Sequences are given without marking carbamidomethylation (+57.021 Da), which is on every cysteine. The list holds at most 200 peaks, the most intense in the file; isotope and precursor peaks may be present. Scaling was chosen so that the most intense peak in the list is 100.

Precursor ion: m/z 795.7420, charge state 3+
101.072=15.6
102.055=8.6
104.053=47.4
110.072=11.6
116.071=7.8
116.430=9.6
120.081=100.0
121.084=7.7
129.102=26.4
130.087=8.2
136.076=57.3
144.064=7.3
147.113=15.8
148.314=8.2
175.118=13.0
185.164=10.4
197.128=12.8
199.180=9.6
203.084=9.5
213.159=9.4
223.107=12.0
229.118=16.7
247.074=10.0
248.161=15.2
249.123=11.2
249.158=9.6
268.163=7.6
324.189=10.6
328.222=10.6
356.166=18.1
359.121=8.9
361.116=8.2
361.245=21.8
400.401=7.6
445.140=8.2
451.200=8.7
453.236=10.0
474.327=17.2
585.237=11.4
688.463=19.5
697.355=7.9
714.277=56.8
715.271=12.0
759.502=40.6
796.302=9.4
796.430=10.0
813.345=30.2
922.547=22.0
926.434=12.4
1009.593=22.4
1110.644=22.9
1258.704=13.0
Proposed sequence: (pyro)-QLMDNEVLMAFTSYATIILTK
Confidence: confident, 99%
Modifications: cyclisation to pyroglutamate on the N-terminus
Elemental formula: C108H173N23O33S2
Error: +1.4 ppm
Matched intensity: 80%
Source protein: Microsomal glutathione S-transferase 1 (Mgst1, Q91VS7)
Species: Mus musculus
Assignments: 101.07: Imm-Q; 102.06: Imm-E; 104.05: Imm-M; 116.07: y2-NH3^2+; 120.08: Imm-F; 121.08: Imm-F iso1; 129.10: y1-H2O; 130.09: y1-NH3; 136.08: Imm-Y; 147.11: y1; 185.16: internal-VL-CO; 197.13: a2; 203.08: internal-MA; 213.16: internal-VL; 229.12: internal-EV; 247.07: internal-MD; 248.16: y2; 249.12: internal-FT; 328.22: internal-TII; 356.17: b3; 359.12: internal-DNE; 361.12: internal-MDN; 361.25: y3; 451.20: internal-MAFT; 474.33: y4; 585.24: b5; 688.46: y6; 714.28: b6; 759.50: y7; 813.35: b7; 922.55: y8; 926.43: b8; 1009.59: y9; 1110.64: y10

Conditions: The sample analysed here came from Mus musculus. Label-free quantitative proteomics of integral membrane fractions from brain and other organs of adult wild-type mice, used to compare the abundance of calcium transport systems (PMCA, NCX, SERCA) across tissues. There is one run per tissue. Sample conditions: genotype: wild type; material: kidney; extract: integral membrane fraction (carbonate-extracted); time: adult. The protease here was trypsin.